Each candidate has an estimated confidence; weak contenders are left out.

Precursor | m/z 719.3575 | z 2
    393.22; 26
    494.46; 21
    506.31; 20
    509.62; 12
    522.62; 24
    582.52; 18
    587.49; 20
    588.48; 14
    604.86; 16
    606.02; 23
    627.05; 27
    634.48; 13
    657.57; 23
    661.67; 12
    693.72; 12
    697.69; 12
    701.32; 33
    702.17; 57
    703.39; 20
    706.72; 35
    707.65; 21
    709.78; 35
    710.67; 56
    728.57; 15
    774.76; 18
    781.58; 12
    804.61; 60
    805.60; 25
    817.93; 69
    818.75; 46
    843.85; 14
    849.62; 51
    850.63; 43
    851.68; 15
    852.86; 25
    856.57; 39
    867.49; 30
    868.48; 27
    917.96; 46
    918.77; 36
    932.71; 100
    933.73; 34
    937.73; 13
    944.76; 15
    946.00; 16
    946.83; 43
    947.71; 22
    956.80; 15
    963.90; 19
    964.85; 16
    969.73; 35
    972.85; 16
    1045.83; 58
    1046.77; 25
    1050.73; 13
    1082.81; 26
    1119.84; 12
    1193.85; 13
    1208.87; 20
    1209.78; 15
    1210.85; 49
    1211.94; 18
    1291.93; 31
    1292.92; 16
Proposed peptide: DNYLQFYYAIK - 0.99
PTMs: none | Molecular formula: C70H96N14O19 | Theoretical neutral mass: 1436.6976 Da | Share of listed intensity explained: 32% | Bond coverage: 7 of 10 | Order taken from the database: D1-N2, Y8-I10
Labelled peaks: 932.71: y7, 804.61: y6, 1045.83: y8, 710.67: prec-H2O(2+), 933.73: y7 13C, 1291.93: b10, 393.22: b3, 1046.77: y8 13C, 805.60: y6 13C, 657.57: y5, 494.46: y4, 506.31: b4, 1208.87: y9, 1292.92: b10 13C, 1209.78: y9 13C, 944.76: b7, 634.48: b5, 781.58: b6

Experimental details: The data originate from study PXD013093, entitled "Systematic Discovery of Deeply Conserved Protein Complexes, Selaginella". Sample species: Selaginella moellendorffii. Recorded for this sample: run type: fraction series; material: green tissue; extract: native protein extract, size exclusion chromatography; fraction: SEC fraction 20. Proteins were subjected to digestion with trypsin. MS used: Orbitrap Fusion Lumos. MS2 resolution: low (0.5 m/z tolerance).